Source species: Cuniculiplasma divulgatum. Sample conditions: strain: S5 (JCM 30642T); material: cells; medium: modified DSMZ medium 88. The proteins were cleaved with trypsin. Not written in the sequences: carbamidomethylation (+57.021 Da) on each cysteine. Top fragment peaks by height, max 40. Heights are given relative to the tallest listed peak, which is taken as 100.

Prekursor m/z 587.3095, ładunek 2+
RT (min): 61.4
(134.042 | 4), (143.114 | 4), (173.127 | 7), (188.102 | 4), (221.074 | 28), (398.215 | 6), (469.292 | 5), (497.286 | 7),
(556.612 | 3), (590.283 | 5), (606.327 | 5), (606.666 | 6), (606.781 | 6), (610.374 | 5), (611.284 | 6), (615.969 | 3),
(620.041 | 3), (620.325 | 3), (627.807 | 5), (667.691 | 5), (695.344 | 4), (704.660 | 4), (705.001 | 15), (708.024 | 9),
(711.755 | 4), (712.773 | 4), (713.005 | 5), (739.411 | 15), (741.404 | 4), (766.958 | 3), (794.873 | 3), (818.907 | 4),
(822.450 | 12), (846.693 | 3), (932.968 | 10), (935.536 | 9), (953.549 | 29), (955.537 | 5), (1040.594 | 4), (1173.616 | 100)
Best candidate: VLFHIETLSD (99%)
Chemical formula: C54H84N12O17 | Calculated mass: 1172.6077 Da | Backbone bonds with an ion: 5 of 9 | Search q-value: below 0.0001 | Protein: Uncharacterized protein (CPM_0756, A0A1N5U0I1) | Taxon: Cuniculiplasma divulgatum | Precursor neutral mass: 1172.604 Da | Order taken from the database: V1-H4, T7-L8
Fragment annotation:
  221.074 y2
  497.286 b4
  610.374 b5
  739.411 b6
  953.549 b8
  1040.594 b9
  822.450 b7-18
  935.536 b8-18
  469.292 a4
  1173.616 precursor